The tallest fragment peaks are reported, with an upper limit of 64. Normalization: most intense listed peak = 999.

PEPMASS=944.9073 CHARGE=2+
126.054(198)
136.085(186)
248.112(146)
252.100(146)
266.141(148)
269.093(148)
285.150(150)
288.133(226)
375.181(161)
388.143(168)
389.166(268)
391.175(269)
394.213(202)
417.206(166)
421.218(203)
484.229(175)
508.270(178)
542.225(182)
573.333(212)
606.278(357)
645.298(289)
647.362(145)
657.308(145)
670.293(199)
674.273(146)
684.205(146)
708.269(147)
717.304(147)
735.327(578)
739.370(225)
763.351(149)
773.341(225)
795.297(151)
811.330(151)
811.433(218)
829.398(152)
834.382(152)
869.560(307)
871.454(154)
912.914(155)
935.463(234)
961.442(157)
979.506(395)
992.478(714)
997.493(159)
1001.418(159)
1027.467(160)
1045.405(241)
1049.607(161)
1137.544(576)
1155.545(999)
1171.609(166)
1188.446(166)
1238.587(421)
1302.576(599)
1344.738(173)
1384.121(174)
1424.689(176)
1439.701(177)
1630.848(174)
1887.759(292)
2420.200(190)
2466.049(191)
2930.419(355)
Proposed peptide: IDDGWM(ox)YGTVERTGDTG
Confidence: near certain, 99%
PTMs: oxidation on M6 | Calculated mass: 1887.7945 Da | Matched intensity: 37% | Bonds covered: 8 of 16 | Protein: LIM and SH3 domain protein 1 (LASP1, Q14847) | Protein positions: 235-251 | Taxon: Homo sapiens | Neutral mass: 1887.800 Da
Ions assigned: 1155.55 [y11], 992.48 [y10], 1302.58 [y12], 735.33 [y7], 1137.54 [y11-H2O], 1238.59 [y12-CH4SO], 606.28 [y6], 935.46 [y9], 773.34 [y14++], 421.22 [internal YGTV], 670.29 [b6-CH4SO], 912.91 [precursor-CH4SO++], 834.38 [y8], 717.30 [y7-H2O]

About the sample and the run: Species sampled: Homo sapiens. Experimental condition: run type: fraction series; strain: IHW09013; material: HLA-homozygous B lymphoblastoid cells; medium: RPMI with 15% fetal bovine serum and sodium pyruvate; extract: HLA-DQ-bound peptides (SPVL3 antibody affinity eluate); fraction: RP-HPLC fraction 22. The peptides were analyzed without enzymatic digestion. Instrument of acquisition: TripleTOF 5600.